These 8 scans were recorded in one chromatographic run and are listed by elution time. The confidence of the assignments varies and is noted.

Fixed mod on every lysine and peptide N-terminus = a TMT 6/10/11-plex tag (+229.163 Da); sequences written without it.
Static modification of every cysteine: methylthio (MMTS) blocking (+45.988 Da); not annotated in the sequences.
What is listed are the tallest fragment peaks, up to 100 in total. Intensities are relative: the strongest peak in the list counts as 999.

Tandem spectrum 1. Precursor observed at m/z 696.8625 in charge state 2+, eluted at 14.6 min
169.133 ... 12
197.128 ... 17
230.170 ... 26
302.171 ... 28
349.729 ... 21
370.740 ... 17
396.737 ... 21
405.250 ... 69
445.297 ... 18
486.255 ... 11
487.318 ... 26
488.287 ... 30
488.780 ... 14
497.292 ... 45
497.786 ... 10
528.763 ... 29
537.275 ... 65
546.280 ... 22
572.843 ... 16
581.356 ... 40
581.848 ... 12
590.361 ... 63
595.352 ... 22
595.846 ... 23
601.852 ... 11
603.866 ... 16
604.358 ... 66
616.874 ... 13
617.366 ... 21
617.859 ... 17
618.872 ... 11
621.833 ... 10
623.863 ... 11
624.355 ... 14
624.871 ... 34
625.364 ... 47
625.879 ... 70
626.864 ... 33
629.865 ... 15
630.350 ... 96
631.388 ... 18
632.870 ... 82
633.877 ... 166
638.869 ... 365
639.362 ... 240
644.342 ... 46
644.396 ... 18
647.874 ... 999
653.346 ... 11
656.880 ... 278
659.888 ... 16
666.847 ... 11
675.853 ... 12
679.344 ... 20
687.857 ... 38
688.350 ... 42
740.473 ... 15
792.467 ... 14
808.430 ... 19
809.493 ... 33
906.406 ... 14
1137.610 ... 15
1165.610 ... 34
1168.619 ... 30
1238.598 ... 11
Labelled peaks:
- 302.17: y3 +PVS
- 486.26: y5 +PS
- 906.41: y8 +PRS(+79.97)
- 487.32: b2 +TR
- 740.47: b4 +PR
- 546.28: b7++ +S(+79.97)PS
- 644.34: b9++ +PV
- 808.43: y8-H3PO4
- 809.49: b5-H3PO4
- 405.25: b5-H3PO4++
- 497.29: b7-H3PO4++
- 537.28: b7-H2O++
- 595.35: b9-H3PO4++
- 647.87: parent-H3PO4++
- 687.86: parent-H2O++
- 688.35: parent-NH3++
- 169.13: internal PV-CO
- 197.13: internal PV
- 230.17: whole tag
Peptide call: TRPRS(+79.97)PSPVS
Certainty: 70%

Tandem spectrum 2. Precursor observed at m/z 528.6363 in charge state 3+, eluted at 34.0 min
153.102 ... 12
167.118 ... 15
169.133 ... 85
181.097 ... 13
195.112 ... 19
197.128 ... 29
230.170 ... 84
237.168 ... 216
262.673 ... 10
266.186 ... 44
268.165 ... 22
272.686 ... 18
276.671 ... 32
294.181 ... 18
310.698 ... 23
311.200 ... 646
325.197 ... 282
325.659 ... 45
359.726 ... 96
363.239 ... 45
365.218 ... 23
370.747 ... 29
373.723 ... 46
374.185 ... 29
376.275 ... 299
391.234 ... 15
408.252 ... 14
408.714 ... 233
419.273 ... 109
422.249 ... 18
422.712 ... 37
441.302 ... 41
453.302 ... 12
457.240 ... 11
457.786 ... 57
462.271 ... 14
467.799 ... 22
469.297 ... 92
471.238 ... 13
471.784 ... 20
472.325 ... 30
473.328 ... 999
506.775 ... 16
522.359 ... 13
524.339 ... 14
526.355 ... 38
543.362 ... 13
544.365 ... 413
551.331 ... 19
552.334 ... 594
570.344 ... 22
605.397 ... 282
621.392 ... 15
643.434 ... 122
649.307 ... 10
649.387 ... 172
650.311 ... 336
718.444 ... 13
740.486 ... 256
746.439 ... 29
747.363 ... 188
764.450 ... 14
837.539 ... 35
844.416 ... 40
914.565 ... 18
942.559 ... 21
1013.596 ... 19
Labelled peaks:
- 376.28: y1 +K
- 747.36: y3 +Y(+79.97)Q
- 374.19: y3++
- 844.42: y4 +P
- 422.71: y4++
- 471.24: y5++ +P
- 230.17: whole tag
Peptide call: ISLVPPY(+79.97)QK with an M+1 precursor
Certainty: 40%

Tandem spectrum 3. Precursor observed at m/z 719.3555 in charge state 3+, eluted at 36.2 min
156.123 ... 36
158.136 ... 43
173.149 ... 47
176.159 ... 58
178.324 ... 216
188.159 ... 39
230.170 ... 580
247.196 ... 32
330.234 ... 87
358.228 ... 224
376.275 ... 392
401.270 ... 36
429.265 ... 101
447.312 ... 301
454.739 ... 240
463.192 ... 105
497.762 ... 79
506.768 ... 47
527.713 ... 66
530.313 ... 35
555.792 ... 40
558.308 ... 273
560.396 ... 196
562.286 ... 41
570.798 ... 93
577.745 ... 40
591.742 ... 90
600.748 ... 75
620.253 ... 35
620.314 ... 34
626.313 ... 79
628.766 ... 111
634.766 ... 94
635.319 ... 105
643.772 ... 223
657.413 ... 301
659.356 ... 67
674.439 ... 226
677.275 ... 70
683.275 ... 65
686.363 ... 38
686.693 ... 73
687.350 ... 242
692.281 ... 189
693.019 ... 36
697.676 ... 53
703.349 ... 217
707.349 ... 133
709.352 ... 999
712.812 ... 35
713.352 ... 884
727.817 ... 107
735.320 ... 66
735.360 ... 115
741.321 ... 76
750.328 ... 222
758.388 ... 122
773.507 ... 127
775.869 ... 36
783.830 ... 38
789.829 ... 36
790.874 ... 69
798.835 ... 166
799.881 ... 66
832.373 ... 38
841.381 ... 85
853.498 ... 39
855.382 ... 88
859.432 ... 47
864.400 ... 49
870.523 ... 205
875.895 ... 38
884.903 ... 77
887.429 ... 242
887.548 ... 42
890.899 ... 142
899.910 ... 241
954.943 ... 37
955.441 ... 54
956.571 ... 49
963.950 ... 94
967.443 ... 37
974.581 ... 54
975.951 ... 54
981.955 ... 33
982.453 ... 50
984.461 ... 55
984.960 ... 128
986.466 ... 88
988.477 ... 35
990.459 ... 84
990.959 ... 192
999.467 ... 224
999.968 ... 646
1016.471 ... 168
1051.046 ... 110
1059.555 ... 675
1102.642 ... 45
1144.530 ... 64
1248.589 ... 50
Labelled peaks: none
Peptide call: no confident match

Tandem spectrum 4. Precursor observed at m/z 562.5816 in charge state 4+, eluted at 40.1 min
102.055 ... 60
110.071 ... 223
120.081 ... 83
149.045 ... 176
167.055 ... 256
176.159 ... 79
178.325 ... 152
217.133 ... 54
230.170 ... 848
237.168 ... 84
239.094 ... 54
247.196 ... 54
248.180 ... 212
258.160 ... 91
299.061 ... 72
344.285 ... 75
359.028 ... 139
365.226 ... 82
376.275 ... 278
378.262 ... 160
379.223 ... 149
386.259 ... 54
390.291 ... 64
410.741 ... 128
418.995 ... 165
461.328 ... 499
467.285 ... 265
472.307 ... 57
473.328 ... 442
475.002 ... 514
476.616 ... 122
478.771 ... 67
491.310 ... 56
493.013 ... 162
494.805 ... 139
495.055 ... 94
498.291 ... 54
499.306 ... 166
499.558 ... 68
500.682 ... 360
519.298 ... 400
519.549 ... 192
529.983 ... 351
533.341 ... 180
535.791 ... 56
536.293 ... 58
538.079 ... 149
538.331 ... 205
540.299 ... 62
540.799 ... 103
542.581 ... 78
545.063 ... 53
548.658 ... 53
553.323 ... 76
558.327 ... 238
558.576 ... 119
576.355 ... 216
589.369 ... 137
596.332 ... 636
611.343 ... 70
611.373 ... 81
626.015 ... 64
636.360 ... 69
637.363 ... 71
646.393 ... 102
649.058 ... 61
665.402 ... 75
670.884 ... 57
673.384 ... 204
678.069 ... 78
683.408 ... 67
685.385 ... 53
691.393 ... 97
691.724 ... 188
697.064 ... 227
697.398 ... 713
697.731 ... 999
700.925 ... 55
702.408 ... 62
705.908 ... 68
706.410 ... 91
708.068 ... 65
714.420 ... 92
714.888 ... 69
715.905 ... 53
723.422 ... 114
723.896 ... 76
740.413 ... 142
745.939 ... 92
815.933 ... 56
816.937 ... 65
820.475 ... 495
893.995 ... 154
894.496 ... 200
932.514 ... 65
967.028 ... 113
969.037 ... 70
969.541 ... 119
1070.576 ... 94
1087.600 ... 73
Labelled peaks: none
Peptide call: no confident match

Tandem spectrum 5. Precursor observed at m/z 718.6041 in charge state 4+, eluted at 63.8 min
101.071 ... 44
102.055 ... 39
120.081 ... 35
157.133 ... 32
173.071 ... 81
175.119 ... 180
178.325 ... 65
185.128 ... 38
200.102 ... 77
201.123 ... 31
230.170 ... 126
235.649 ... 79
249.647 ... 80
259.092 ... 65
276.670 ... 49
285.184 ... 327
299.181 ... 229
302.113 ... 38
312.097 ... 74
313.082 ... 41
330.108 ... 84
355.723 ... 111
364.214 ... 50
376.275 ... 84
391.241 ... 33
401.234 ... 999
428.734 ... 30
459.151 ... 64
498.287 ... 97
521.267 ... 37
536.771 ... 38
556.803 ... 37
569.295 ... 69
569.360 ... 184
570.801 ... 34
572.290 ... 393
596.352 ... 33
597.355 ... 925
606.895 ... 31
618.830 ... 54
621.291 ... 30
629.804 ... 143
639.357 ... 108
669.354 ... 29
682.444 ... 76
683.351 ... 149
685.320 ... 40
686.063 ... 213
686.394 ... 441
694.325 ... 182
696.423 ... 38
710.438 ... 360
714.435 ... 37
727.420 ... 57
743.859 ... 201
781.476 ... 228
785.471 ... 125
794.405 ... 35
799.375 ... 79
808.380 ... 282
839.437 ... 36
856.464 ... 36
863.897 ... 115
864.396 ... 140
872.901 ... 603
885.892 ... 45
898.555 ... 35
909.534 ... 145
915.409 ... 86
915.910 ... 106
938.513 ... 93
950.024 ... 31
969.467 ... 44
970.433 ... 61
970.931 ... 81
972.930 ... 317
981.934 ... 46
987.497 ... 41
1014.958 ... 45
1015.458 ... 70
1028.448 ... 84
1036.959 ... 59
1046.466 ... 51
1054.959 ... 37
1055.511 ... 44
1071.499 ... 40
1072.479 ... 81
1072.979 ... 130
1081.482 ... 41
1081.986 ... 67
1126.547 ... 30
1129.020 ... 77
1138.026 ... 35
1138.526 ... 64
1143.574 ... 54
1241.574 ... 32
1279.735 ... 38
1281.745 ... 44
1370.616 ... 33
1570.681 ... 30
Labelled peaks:
- 175.12: y1 +R
- 727.42: y6
- 364.21: y6++
- 856.46: y7 +E
- 428.73: y7++
- 536.77: y9++ +SE
- 1143.57: y10 +A
- 572.29: y10++
- 629.80: y11++ +D
- 694.33: y12++ +E
- 743.86: y13++ +V
- 808.38: y14++ +E
- 872.90: y15++ +E
- 981.93: y16++ +W(+31.99)
- 1081.48: y18++ +AQ
- 1138.03: y19++ +I
- 401.23: b2 +GN
- 498.29: b3 +P
- 597.36: b4 +V
- 710.44: b5 +I
- 781.48: b6 +A
- 909.53: b7 +Q
- 639.36: y5-NH3
- 839.44: y7-NH3
- 1055.51: y9-NH3
- 1126.55: y10-NH3
- 1241.57: y11-NH3
- 621.29: y11-NH3++
- 1370.62: y12-NH3
- 685.32: y12-H2O++
- 799.38: y14-H2O++
- 863.90: y15-H2O++
- 864.40: y15-NH3++
- 972.93: y16-H2O++
- 1036.96: y17-H2O++
- 1072.48: y18-H2O++
- 1072.98: y18-NH3++
- 1129.02: y19-H2O++
- 569.36: a4
- 682.44: a5
- 157.13: internal IA-CO
- 185.13: internal IA
- 200.10: internal AQ
- 259.09: internal EE
- 101.07: imm. Q
- 102.06: imm. E
- 230.17: whole tag
- 1081.99: y18++ iso1
- 1138.53: y19++ iso1
Peptide call: GNPVIAQW(+31.99)EEVEDASEEAPLRDR
Certainty: 90%
Mass error: -0.4 ppm | Backbone bonds with an ion: 16 of 22

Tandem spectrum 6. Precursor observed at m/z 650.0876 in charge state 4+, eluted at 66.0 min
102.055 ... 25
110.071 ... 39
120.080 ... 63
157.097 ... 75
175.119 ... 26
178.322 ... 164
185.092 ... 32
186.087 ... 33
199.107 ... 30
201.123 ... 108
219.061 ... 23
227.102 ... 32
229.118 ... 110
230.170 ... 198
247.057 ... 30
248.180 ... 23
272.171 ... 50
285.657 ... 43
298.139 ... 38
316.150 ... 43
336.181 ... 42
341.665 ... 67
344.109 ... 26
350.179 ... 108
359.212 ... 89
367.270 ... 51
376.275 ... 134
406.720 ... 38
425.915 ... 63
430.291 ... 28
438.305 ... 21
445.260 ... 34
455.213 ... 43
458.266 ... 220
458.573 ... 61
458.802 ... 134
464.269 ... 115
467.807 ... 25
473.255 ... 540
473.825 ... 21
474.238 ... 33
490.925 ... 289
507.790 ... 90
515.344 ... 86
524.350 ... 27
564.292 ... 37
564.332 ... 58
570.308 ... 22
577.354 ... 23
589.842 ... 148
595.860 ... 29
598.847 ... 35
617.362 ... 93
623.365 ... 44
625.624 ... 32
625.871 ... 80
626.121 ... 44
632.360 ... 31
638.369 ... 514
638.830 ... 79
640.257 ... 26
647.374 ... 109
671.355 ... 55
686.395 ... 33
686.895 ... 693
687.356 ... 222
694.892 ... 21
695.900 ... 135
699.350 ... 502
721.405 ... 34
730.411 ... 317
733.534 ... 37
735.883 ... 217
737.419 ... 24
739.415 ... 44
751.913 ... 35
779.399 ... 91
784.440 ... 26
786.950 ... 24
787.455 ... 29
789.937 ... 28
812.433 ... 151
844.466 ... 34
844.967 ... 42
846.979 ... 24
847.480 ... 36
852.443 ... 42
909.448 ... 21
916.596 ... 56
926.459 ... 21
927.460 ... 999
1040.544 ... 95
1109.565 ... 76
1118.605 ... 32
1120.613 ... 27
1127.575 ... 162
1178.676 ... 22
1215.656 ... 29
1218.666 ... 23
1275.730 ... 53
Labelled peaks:
- 376.28: y1 +K
- 733.53: y2 +K
- 367.27: y2++
- 507.79: y5++ +GGS(+79.97)
- 564.33: y6++ +L
- 638.83: y7++ +C
- 687.36: y8++ +P
- 458.57: y8+++
- 735.88: y9++ +P
- 490.93: y9+++
- 779.40: y10++ +S
- 359.21: b1 +E
- 473.26: b2 +N
- 570.31: b3 +P
- 699.35: b4 +Q(+0.98)
- 812.43: b5 +L
- 927.46: b6 +D
- 1040.54: b7 +I
- 1127.58: b8 +S
- 430.29: y4-H3PO4++
- 916.60: y5-H3PO4
- 458.80: y5-H3PO4++
- 515.34: y6-H3PO4++
- 1178.68: y7-H3PO4
- 589.84: y7-H3PO4++
- 1275.73: y8-H3PO4
- 638.37: y8-H3PO4++
- 686.90: y9-H3PO4++
- 730.41: y10-H3PO4++
- 786.95: y11-H3PO4++
- 844.47: y12-H3PO4++
- 909.45: b6-H2O
- 1109.57: b8-H2O
- 445.26: a2
- 671.36: a4
- 784.44: a5
- 157.10: internal SP-CO
- 185.09: internal SP
- 199.11: internal PQ(+0.98)-CO
- 201.12: internal IS
- 219.06: internal PC-CO
- 227.10: internal PQ(+0.98)
- 229.12: internal LD
- 247.06: internal PC
- 298.14: internal DIS-H2O
- 316.15: internal DIS
- 344.11: internal PPC
- 455.21: internal PQ(+0.98)LD
- 102.06: imm. E
- 230.17: whole tag
- 787.46: y11-H3PO4++ iso1
- 844.97: y12-H3PO4++ iso1
Peptide call: ENPQ(+0.98)LDISPPCLGGS(+79.97)KK
Certainty: 90%
Mass error: -1.4 ppm | Backbone bonds with an ion: 14 of 16

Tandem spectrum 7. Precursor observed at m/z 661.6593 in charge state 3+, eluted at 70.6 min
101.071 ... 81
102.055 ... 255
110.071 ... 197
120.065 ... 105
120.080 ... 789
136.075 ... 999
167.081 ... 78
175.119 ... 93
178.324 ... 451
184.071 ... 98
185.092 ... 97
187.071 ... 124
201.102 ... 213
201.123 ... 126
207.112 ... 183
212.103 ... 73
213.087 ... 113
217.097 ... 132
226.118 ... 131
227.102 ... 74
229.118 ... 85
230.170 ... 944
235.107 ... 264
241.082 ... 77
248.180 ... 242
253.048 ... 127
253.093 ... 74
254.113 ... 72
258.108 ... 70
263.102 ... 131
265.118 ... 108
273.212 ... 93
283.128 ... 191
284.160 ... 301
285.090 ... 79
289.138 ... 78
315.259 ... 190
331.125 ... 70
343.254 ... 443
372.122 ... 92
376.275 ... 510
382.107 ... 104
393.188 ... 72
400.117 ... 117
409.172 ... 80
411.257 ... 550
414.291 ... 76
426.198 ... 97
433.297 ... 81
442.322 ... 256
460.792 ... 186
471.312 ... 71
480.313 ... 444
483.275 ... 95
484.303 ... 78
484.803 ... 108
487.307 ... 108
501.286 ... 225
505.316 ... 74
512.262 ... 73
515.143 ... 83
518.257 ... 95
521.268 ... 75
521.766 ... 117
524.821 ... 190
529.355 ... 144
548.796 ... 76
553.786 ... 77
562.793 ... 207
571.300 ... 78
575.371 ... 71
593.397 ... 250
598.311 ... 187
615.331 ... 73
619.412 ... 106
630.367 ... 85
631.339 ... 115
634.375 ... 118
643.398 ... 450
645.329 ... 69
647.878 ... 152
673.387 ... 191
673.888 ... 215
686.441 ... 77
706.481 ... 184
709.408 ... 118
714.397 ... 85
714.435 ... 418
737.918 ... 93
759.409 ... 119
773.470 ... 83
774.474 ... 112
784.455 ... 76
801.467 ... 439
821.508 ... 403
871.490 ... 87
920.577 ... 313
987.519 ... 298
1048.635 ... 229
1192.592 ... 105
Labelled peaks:
- 120.07: y1 +T
- 283.13: y2 +Y
- 343.25: b1 +L
- 480.31: b2 +H
- 593.40: b3 +I
- 706.48: b4 +I
- 821.51: b5 +D
- 411.26: b5++
- 920.58: b6 +V
- 460.79: b6++
- 1048.64: b7 +Q
- 524.82: b7++
- 102.06: y1-H2O
- 265.12: y2-H2O
- 673.39: b10-H3PO4++
- 315.26: a1
- 258.11: internal AGE
- 101.07: imm. Q
- 110.07: imm. H
- 136.08: imm. Y
- 230.17: whole tag
- 673.89: b10-H3PO4++ iso1
Peptide call: LHIIDVQLS(+79.97)DAGEYT
Certainty: 99%
Mass error: -2.0 ppm | Backbone bonds with an ion: 9 of 14

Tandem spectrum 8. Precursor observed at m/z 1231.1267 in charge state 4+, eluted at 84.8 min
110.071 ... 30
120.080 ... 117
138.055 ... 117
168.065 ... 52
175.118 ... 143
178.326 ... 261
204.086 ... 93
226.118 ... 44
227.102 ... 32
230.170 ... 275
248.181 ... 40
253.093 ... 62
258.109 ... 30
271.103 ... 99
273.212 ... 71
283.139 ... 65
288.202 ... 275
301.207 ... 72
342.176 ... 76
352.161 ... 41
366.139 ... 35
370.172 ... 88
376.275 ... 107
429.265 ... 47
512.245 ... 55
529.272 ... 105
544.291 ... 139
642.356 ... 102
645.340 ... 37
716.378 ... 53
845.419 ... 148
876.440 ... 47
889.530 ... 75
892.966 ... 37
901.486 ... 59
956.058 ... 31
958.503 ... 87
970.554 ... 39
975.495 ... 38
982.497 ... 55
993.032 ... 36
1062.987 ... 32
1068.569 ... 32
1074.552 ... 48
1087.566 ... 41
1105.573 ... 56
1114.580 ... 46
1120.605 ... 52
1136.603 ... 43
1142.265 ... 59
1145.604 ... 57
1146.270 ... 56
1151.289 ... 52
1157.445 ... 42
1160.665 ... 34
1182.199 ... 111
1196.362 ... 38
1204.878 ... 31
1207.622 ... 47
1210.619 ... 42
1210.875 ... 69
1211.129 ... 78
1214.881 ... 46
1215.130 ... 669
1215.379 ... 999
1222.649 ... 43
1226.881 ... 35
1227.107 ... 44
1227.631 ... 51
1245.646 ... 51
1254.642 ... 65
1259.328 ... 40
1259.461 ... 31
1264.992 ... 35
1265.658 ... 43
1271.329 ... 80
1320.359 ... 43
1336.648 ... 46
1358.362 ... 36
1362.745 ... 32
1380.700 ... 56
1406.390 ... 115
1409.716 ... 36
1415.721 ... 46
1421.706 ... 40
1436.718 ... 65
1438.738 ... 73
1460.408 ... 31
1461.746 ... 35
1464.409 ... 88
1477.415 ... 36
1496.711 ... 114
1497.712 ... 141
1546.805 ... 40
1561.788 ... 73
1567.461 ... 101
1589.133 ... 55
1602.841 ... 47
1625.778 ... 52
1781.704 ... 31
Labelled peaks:
- 175.12: y1 +R
- 529.27: y4 +PQE
- 642.36: y5 +L
- 1142.27: y27+++
- 301.21: b1 +A
- 429.27: b2 +Q
- 544.29: b3 +D
- 645.34: b4 +T
- 716.38: b5 +A
- 845.42: b6 +E
- 958.50: b7 +L
- 1105.57: b8 +F
- 1496.71: b11 +FED
- 876.44: b13++ +VR
- 1074.55: b17++
- 1380.70: b23++
- 1254.64: b29+++
- 512.25: y4-NH3
- 982.50: y8-CH4SO
- 1421.71: y11-CH4SO
- 1087.57: b8-H2O
- 273.21: a1
- 1214.88: parent-CH4SO++++
- 258.11: internal AN(+0.98)A
- 120.08: imm. F
- 230.17: whole tag
- 1215.13: parent-CH4SO++++ iso1
- 1215.38: parent-CH4SO++++ iso2
- 1497.71: b11 iso1
Peptide call: AQDTAELFFEDVRLPAN(+0.98)ALLGEENKGFYYLM(+15.99)QELPQER with an M+1 precursor
Certainty: 45%
Lower-ranked matches: AQDTAELFFEDVRLPANALLGEENKGFYYLM(+15.99)QELPQER with an M+2 precursor (30%); AQDTAELFFEDVRLPANALLGEEN(+0.98)KGFYYLM(+15.99)QELPQER with an M+1 precursor (10%)

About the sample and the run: Species sampled: Mus musculus. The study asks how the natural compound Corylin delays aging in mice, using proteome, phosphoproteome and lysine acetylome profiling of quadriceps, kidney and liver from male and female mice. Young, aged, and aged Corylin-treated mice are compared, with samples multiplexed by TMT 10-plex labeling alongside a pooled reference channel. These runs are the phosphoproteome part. Conditions of this sample: strain: C57BL/6J; material: quadriceps muscle; extract: TiO2 phosphopeptide enrichment (acetyl-lysine flow-through); sex: female; mixed groups: young, aged, aged + Corylin, pooled reference. Proteins were proteolysed with trypsin. Instrument for these spectra: Orbitrap Fusion Lumos.